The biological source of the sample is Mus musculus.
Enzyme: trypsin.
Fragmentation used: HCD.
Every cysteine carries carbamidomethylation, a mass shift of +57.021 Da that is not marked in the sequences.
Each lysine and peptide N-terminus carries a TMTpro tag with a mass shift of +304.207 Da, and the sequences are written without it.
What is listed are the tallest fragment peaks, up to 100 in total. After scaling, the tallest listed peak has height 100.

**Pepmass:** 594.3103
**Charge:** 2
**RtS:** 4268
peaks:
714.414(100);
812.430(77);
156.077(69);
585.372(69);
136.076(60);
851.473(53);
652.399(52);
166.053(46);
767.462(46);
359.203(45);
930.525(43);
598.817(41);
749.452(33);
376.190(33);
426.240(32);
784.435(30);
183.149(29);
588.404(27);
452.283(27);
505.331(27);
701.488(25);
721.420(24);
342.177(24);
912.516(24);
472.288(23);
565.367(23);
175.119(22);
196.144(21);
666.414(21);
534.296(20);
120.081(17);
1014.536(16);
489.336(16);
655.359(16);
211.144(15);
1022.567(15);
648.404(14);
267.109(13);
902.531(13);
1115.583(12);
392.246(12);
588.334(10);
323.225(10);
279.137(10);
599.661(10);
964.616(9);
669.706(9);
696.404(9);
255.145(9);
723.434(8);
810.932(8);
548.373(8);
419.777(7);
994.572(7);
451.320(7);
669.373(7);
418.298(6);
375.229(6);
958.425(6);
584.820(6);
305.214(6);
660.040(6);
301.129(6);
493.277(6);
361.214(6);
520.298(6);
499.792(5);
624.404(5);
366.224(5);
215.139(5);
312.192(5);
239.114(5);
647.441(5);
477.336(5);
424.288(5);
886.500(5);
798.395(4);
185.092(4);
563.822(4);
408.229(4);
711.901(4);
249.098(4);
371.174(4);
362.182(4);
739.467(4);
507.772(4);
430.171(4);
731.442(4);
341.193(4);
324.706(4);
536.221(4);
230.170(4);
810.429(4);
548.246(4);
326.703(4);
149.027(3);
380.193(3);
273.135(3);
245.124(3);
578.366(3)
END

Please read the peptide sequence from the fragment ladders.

The neutral mass is 1186.606 Da for the 2+ precursor at m/z 594.3103.

From the C-terminus, the y series, with water plus one proton (19.018) as its origin:
y1 166.053: +147.035 = M(+15.99)
y2 279.137: +113.084 = L/I
y3 376.190: +97.053 = P
y4 536.221: +160.031 = C(+57.02)
From the end of the y ladder to the whole peptide (MH+): 651.39 = a gap, not read here

b series from the N-terminal end, starting value H+ (1.007):
b1 392.246: +391.239 = S with the terminal +304.21
b2 505.331: +113.085 = L/I
b3 652.399: +147.068 = F
b4 812.430: +160.031 = C(+57.02)
b6 1022.567: +210.137 = a gap that may be L/I + P (this step gives no order)
Mass difference, last b ion to MH+ minus H2O: 147.04 = M(+15.99)

Peptide: SIFCPLM[+15.9949] | calculated mass: 1186.605 Da. These steps cannot tell L from I.

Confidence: 99%
Explained peaks: imm F at 120.081, y1 at 166.053, y2-CH4SO at 215.139, y2 at 279.137, intact tag at 305.214, y3-CH4SO at 312.192, y3 at 376.190, b1 at 392.246, a2 at 477.336, b2 at 505.331, y4 at 536.221, a3 at 624.404, b3 at 652.399, a4 at 784.435, b4 at 812.430, a6 at 994.572, b6 at 1022.567